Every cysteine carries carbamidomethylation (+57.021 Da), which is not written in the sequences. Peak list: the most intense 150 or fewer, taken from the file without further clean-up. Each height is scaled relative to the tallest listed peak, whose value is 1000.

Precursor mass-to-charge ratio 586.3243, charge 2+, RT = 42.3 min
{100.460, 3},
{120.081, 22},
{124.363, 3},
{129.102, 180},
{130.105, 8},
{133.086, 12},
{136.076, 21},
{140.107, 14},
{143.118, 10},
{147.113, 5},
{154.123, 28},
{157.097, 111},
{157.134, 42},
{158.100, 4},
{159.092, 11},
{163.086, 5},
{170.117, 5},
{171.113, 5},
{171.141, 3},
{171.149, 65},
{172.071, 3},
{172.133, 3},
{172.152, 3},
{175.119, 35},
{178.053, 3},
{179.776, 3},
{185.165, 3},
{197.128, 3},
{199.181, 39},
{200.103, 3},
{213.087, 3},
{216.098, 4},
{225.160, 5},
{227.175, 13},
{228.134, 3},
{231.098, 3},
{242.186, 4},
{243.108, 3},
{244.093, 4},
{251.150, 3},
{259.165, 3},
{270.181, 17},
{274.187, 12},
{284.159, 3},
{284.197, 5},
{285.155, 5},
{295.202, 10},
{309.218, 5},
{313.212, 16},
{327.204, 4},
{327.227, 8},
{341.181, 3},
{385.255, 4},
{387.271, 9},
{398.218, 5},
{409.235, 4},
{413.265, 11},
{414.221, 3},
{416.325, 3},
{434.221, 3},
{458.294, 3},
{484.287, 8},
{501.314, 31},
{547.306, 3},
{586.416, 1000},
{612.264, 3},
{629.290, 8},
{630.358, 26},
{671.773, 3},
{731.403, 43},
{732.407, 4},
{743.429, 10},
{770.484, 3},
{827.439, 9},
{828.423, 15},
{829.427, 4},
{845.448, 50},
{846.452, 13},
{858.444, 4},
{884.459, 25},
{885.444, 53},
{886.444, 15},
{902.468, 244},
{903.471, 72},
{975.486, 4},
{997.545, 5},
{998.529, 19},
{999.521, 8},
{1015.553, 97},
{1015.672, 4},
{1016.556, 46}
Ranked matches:
1. [+43.0058]-IIGNTENLVR | fairly confident
PTMs: carbamylation on the N-terminus | Elemental formula: C49H86N16O17 | Precursor mass error: -1.4 ppm | Backbone bonds with an ion: 9 of 9 | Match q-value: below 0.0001 | Protein's organism: Mus musculus | Stretches of unproven order: none
Ion assignments:
mz,ion
129.102,a1
130.105,a1 isotope
143.118,int IG-CO
157.097,b1
158.100,b1 isotope
171.113,int IG
172.071,int GN
175.119,y1
213.087,int TE-H2O
216.098,int NT
228.134,int NL
231.098,int TE
242.186,a2
244.093,int EN
270.181,b2
274.187,y2
285.155,int IGN
327.204,b3
387.271,y3
414.221,y7-H2O^2
484.287,y4-NH3
501.314,y4
630.358,y5
731.403,y6
732.407,y6 isotope
827.439,y7-H2O
828.423,y7-NH3
829.427,y7-NH3 isotope
845.448,y7
846.452,y7 isotope
884.459,y8-H2O
885.444,y8-NH3
886.444,y8-NH3 isotope
902.468,y8
903.471,y8 isotope
998.529,y9-NH3
1015.553,y9
1016.556,y9 isotope

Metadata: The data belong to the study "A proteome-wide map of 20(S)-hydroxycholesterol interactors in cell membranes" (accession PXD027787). Organism: Mus musculus. A biotinylated, photoreactive chemoproteomics probe mimicking the osteogenic oxysterol 20(S)-hydroxycholesterol was used to map its protein interactors in membranes of living mouse fibroblasts. Probe pulldowns with competition by 20(S)-hydroxycholesterol and related sterols were quantified by TMT multiplexing or label-free analysis. The sample: strain: NIH3T3; material: cell lysate; extract: biotinylated 20(S)-hydroxycholesterol probe pulldown. Peptides were produced with trypsin as the protease. MS2 fragmentation method: HCD.